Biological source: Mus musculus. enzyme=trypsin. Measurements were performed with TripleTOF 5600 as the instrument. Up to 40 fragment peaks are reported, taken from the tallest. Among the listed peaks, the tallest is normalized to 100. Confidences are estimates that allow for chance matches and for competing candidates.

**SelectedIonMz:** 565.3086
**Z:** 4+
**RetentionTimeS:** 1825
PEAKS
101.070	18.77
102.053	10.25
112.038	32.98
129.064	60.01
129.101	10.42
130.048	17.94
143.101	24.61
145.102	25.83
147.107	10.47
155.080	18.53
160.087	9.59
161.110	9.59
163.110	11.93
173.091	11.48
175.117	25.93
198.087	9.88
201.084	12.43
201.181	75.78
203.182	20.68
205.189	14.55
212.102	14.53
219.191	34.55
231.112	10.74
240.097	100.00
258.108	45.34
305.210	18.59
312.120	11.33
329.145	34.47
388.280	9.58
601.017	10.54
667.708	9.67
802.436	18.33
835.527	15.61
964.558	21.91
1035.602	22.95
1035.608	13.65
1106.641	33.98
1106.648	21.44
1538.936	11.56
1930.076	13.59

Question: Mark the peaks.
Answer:
- 101.070: immonium Q
- 102.053: a1
- 130.048: b1
- 173.091: AE-CO internal
- 175.117: y1
- 201.084: AE internal
- 240.097: b2-H2O
- 258.108: b2
- 305.210: intact tag
- 312.120: b3-NH3
- 329.145: b3
- 601.017: y10³⁺
- 667.708: y12³⁺
- 835.527: y4
- 964.558: y5
- 1035.608: y6
- 1106.648: y7
- 1538.936: y8
- 1930.076: y11

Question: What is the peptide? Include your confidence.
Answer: (ac)-SQAEFDK(itraq8)AAEEVK(itraq8)R (very high)

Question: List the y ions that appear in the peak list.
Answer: y1, y4, y5, y6, y7, y8, y10, y11 and y12.

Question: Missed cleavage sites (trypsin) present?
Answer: Yes: after K7 and K13 (2 in all).

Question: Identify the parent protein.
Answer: Acyl-CoA-binding protein (Dbi, P31786), residues 2 to 15.

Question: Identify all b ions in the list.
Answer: b1, b2 and b3.